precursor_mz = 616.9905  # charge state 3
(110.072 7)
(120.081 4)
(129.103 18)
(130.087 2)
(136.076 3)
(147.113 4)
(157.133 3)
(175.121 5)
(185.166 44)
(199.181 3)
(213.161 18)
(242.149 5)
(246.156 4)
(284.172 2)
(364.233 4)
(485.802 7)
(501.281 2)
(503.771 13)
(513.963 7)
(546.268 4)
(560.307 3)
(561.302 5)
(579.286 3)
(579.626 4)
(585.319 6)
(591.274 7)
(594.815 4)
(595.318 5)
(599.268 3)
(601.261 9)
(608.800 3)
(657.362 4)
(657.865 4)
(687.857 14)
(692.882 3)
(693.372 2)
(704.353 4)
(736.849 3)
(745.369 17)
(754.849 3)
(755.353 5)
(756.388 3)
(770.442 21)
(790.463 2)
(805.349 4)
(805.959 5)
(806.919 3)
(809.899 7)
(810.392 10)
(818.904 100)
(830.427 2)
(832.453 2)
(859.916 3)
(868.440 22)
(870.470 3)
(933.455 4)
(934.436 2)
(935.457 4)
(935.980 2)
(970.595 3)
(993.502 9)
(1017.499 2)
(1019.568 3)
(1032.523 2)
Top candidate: IVFDADRAEKLGNSGEK
Est. probability: 99%
Next best: nothing close
Formula: C79H129N23O28; Calculated mass: 1847.9377 Da; Precursor mass error: +6.4 ppm; Intensity explained: 61%; Backbone bonds with an ion: 10 of 16; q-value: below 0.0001; Protein: Pyruvate, phosphate dikinase (DEACI_1288, A0A8S0X7P4); Protein positions: 403-419; Taxon: Acididesulfobacillus acetoxydans; Precursor neutral mass: 1847.950 Da
Annotated peaks:
120.081 immonium F
129.103 y1-18
130.087 y1-17
147.113 y1
185.166 a2
213.161 b2
546.268 y15^3+
591.274 y6
594.815 y11^2+
595.318 y11^2+ isotope
687.857 y13^2+
704.353 y7
736.849 y14-17^2+
745.369 y14^2+
809.899 y15-18^2+
810.392 y15-17^2+
818.904 y15^2+
832.453 y8
859.916 y16-17^2+
868.440 y16^2+
1017.499 b9
1032.523 y10

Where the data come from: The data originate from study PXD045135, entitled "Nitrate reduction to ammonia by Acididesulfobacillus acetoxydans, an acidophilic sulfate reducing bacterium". Biological source: Acididesulfobacillus acetoxydans. Sample details: strain: DSM 29876; material: cells; medium: anoxic basal medium with glycerol and yeast extract; time: mid-exponential phase; treatment: nitrate as electron acceptor (20 mM nitrate). The proteins had been digested by trypsin. Fragmentation was carried out by HCD, with Orbitrap Exploris 480 as the instrument.